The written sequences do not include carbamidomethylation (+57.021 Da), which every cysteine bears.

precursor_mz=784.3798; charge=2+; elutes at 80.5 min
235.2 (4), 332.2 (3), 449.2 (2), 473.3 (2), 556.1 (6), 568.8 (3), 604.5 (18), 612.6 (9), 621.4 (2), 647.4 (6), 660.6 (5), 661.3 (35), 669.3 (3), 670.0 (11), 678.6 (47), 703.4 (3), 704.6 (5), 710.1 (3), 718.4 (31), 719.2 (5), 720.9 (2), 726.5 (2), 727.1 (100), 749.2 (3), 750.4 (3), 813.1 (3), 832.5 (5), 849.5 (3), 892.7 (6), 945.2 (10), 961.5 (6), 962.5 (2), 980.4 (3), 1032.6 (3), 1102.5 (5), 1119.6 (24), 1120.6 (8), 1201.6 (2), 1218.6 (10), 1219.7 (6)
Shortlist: {"DPHVSAEEVMRALN": "99%"}
Formula: C65H106N20O23S
Monoisotopic mass: 1566.7460 Da
Mass error: -0.6 ppm
Bonds covered: 10 of 13
Precursor neutral mass: 1566.745 Da
Stretches of unproven order: R11-N14
Peak identities: 473.3 y4, 604.5 y5 +M, 703.4 y6 +V, 832.5 y7 +E, 961.5 y8 +E, 1032.6 y9 +A, 1119.6 y10 +S, 1218.6 y11 +V, 678.6 y12 2+ +H, 727.1 y13 2+ +P, 449.2 b4, 1102.5 y10-NH3, 1201.6 y11-NH3, 332.2 b3-H2O, 718.4 b7-H2O or b13 2+, 962.5 y8 13C, 1120.6 y10 13C, 1219.7 y11 13C

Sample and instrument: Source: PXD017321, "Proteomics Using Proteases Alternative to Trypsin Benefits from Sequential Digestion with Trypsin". Origin (species): Schizosaccharomyces pombe OY26. Sample conditions: strain: oy26; material: whole cell lysate; extract: in-gel digest with AspN. Enzymatic digestion was performed using Asp-N. MS instrument: LTQ Orbitrap Elite | fragmentation: CID. Expect fragment mass errors of up to 0.5 m/z.